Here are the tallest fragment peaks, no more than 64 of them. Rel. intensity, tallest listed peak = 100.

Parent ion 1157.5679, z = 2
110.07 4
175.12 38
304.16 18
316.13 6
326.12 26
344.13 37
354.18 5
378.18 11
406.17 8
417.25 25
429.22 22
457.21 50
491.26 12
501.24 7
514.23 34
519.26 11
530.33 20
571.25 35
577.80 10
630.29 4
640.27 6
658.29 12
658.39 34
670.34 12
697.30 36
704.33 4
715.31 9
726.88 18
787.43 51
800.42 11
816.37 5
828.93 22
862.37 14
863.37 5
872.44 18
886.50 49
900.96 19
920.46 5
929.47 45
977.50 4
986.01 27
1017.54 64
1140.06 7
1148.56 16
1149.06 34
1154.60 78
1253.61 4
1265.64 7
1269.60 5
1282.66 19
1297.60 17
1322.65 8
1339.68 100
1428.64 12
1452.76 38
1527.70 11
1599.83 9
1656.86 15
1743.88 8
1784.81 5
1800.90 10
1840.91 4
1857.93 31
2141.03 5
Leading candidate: C(+39.99)TVIGGSGFLGQHMVEQLLER
Probability: 0.70
Close rivals: another sequence or form (confidence 0.30)
Observed mass: 2313.121 Da
Fragment ions: y1+ 175.12, y2+ 304.16, y3+ 417.25, y4+ 530.33, y5+ 658.39, y6+ 787.43, y7+ 886.50, y8+ 1017.54, y9+ 1154.60, y10+ 1282.66, y11+ 1339.68, y11++ 670.34, y12+ 1452.76, y12++ 726.88, y13+ 1599.83, y13++ 800.42, y14+ 1656.86, y14++ 828.93, y15+ 1743.88, y15++ 872.44, y16+ 1800.90, y16++ 900.96, y17+ 1857.93, y17++ 929.47, y18++ 986.01, b3+ 344.13, b4+ 457.21, b5+ 514.23, b6+ 571.25, b7+ 658.29, b8+ 715.31, b9+ 862.37, b13+ 1297.60, b14+ 1428.64, b15+ 1527.70, b17+ 1784.81, y10-NH3+ 1265.64, y11-NH3+ 1322.65, y17-NH3+ 1840.91, y17-H2O++ 920.46, y18-NH3++ 977.50, b3-H2O+ 326.12, b7-H2O+ 640.27, b8-H2O+ 697.30, a3+ 316.13, a4+ 429.22, a7+ 630.29, a13+ 1269.60, prec-H2O++ 1148.56, prec-NH3++ 1149.06, immonium H 110.07

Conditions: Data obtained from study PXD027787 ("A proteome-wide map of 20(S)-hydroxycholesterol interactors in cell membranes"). The sample comes from Mus musculus. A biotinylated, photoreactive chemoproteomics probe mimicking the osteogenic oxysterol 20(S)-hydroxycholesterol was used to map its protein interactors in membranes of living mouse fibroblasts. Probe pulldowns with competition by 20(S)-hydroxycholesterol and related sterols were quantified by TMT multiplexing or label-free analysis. Experimental condition: strain: NIH3T3; material: cell lysate; extract: biotinylated 20(S)-hydroxycholesterol probe pulldown. Proteins were digested with trypsin. Dissociation method: HCD.